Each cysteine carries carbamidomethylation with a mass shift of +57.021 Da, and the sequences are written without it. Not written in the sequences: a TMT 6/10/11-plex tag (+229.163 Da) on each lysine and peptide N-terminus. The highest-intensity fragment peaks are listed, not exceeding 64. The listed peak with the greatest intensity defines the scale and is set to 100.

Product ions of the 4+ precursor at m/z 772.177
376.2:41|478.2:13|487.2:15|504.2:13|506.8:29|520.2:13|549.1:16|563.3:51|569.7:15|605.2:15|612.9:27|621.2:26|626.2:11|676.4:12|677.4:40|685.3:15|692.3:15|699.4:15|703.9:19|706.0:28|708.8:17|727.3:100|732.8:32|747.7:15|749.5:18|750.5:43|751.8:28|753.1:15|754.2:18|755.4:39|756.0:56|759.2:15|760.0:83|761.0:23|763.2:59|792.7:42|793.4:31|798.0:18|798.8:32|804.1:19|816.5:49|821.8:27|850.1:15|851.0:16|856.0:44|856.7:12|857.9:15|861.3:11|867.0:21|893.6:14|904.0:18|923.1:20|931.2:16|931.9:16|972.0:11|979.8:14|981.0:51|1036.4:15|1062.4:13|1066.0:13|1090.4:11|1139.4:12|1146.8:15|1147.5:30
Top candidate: none found
Neutral mass: 3084.679 Da

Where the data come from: The sample was sourced from Homo sapiens. Sample conditions: material: cultured cells (cell lysate); medium: RPMI with 10% FBS. enzyme=trypsin. The instrument in this experiment was Orbitrap Fusion Lumos; ions were fragmented by CID. Fragment tolerance: 0.5 m/z.